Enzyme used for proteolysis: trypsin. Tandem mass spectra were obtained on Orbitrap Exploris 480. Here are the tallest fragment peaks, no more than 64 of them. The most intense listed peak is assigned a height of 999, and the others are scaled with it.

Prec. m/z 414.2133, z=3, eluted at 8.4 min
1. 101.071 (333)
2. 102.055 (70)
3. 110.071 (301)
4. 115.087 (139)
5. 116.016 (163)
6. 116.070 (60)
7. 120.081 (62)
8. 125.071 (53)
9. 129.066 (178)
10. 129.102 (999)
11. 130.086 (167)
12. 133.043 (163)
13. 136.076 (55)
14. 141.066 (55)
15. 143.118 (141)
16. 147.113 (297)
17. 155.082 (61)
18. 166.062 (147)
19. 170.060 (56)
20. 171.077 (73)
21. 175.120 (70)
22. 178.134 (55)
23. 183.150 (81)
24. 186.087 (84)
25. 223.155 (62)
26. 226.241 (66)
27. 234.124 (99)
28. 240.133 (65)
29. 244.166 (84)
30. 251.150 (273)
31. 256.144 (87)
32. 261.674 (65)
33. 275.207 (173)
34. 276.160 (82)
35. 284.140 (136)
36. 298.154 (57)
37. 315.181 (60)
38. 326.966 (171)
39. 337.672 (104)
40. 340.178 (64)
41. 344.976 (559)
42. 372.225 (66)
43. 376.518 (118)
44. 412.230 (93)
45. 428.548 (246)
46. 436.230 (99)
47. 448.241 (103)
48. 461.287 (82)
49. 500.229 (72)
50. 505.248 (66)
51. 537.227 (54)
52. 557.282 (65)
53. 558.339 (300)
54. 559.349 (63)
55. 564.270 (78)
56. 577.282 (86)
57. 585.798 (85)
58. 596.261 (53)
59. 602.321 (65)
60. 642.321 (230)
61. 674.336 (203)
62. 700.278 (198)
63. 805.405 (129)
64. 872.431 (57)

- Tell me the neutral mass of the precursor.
  1239.618 Da [(m/z − 1.00728) × 3].

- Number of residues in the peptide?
  Residue count: 10.

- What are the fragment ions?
  y1 +K = 147.113, y2 +K = 275.207, y3 +W = 461.287, y4 +P = 558.339, y6 +C(+57.02)S = 805.405, y9^2 +HGQ = 564.270, y9^3 = 376.518, b2 +LH = 251.150, b4 +GQ = 436.230, b5 +C(+57.02) = 596.261, y1-H2O = 129.102, y1-NH3 = 130.086, a2 = 223.155, immonium Q = 101.071, immonium H = 110.071, immonium C(cam) = 133.043

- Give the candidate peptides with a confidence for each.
  * LHGQC(+57.02)SPWKK, 0.99